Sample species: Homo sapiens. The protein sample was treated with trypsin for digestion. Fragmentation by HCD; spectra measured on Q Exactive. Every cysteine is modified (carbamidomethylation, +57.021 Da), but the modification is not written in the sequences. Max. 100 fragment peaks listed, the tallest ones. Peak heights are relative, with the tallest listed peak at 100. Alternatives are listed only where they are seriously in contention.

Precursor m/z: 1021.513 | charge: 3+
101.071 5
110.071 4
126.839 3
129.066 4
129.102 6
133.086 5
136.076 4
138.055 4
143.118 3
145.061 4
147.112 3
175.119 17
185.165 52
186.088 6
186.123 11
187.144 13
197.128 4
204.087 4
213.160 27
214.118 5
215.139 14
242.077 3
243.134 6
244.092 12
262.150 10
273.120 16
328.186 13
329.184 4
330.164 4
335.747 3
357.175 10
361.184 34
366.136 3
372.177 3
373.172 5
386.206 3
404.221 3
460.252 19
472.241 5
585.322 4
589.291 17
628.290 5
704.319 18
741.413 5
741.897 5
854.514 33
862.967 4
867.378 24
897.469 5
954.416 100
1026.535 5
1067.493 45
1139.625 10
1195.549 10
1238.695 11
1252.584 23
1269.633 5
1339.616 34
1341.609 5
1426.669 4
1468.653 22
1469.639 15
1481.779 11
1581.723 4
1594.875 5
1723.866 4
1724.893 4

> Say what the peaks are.
175.119 is y1, 361.184 is y3, 460.252 is y4, 589.291 is y5, 704.319 is y6, 867.378 is y7, 954.416 is y8, 1067.493 is y9, 1195.549 is y10, 1252.584 is y11, 1339.616 is y12, 1468.653 is y13, 1581.723 is y14, 213.160 is b2, 328.186 is b3, 472.241 is b5, 585.322 is b6, 854.514 is b8, 1139.625 is b11, 1238.695 is b12, 1481.779 is b14, 741.413 is b14++, 1594.875 is b15, 897.469 is b17-NH3++, 185.165 is a2, 145.061 is internal SG, 186.088 is internal GQ, 186.123 is internal VN-CO, 214.118 is internal VN, 215.139 is internal EL-CO, 243.134 is internal EL, 244.092 is internal NE, 273.120 is internal SGQ, 329.184 is internal QIS, 330.164 is internal LES, 357.175 is internal NEL, 372.177 is internal ELE, 373.172 is internal DSGI, 386.206 is internal SGQI, 628.290 is internal PSTVNE, 101.071 is imm. Q, 136.076 is imm. Y

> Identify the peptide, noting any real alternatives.
1. LVDSGILRPSTVNELESGQISYDEVGER: almost certain

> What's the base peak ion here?
The ion y8 gives the peak at m/z 954.416; it corresponds to the last 8 residues (SYDEVGER), charge 1+.

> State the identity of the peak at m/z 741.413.
You are looking at b14++ at m/z 741.413, which corresponds to the first 14 residues (LVDSGILRPSTVNE), charge 2+.

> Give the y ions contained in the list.
y1, y3, y4, y5, y6, y7, y8, y9, y10, y11, y12, y13 and y14.

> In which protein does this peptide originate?
Desmoplakin (DSP, P15924), residues 2222 to 2249.